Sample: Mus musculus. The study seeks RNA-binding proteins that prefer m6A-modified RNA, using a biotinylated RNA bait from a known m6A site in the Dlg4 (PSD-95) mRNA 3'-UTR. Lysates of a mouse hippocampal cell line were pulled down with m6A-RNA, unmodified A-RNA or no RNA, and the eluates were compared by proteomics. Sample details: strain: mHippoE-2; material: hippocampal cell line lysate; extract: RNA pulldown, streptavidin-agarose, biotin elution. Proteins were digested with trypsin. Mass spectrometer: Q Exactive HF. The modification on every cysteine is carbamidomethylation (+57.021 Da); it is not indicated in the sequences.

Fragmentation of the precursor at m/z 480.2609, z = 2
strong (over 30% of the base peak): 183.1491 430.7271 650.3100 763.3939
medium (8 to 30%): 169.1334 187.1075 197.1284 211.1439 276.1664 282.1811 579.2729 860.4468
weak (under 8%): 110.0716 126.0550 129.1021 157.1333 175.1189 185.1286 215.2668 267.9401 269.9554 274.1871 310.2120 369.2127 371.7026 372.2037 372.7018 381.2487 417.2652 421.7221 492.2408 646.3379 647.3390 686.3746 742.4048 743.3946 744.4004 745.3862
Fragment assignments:
* 157.1333 = IA-CO internal
* 169.1334 = a2
* 175.1189 = y1
* 183.1491 = PI-CO internal
* 185.1286 = IA internal
* 197.1284 = b2
* 211.1439 = PI internal
* 276.1664 = y2
* 282.1811 = PIA internal
* 310.2120 = b3
* 369.2127 = PIAS internal
* 381.2487 = b4
* 421.7221 = y8-H2O(2+)
* 430.7271 = y8(2+)
* 492.2408 = y4
* 579.2729 = y5
* 650.3100 = y6
* 745.3862 = y7-H2O
* 763.3939 = y7
* 860.4468 = y8
Peptide call: VPIASSETR (confident, 99%)
Modified residues: none
Monoisotopic mass: 958.5084 Da
Mass error: -1.2 ppm
Matched intensity: 87%
Backbone bonds with an ion: 7 of 8
Organism: Mus musculus
Residues the ladder does not order: S6-E7